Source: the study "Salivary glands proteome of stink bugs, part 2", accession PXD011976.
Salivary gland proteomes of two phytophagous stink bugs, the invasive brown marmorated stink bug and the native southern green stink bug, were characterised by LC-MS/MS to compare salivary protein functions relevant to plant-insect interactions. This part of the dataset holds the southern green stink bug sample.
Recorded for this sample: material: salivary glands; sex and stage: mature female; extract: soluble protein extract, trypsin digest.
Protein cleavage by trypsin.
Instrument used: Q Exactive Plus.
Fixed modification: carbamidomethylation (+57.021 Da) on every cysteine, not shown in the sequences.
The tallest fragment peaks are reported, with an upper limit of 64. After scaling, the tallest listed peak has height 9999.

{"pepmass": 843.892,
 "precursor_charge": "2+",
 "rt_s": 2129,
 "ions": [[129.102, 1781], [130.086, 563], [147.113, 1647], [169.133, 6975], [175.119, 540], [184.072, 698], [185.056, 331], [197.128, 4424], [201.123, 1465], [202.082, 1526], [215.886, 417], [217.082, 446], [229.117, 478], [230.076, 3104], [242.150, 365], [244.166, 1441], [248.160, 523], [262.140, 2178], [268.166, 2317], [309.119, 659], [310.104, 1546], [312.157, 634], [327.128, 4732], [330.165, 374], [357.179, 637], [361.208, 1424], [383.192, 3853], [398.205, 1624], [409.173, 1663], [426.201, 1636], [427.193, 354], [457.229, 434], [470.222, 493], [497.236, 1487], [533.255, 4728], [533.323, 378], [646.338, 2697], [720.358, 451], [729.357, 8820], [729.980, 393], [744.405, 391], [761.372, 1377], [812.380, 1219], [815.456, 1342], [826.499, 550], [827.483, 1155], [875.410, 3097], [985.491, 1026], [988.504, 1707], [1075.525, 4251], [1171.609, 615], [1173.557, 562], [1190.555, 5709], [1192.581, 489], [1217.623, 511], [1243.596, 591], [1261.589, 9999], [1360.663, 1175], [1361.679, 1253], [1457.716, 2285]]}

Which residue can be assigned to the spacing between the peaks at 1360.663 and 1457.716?
Difference 97.053, in line with proline (P) (residue mass 97.053).

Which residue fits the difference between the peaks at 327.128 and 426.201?
gap=99.073; residue=valine (V); residue mass=99.068

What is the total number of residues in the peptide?
Length: 16 residues.

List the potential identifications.
NDPVADSLNDIGDVDK, probability 99%

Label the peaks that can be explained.
129.102: y1-H2O
130.086: y1-NH3
147.113: y1
169.133: int(PV-CO)
197.128: int(PV)
201.123: int(SL)
202.082: a2
229.117: int(DI)
230.076: b2
262.140: y2
268.166: int(PVA)
309.119: b3-H2O
310.104: b3-NH3
312.157: int(DPV)
327.128: b3
361.208: y3
383.192: int(DPVA)
398.205: a4
409.173: b4-NH3
426.201: b4
470.222: int(PVADS)
497.236: b5
533.255: y5
646.338: y6
720.358: y14-H2O^2+
729.357: y14^2+
761.372: y7
812.380: b8
875.410: y8
988.504: y9
1075.525: y10
1190.555: y11
1243.596: y12-H2O
1261.589: y12
1360.663: y13
1457.716: y14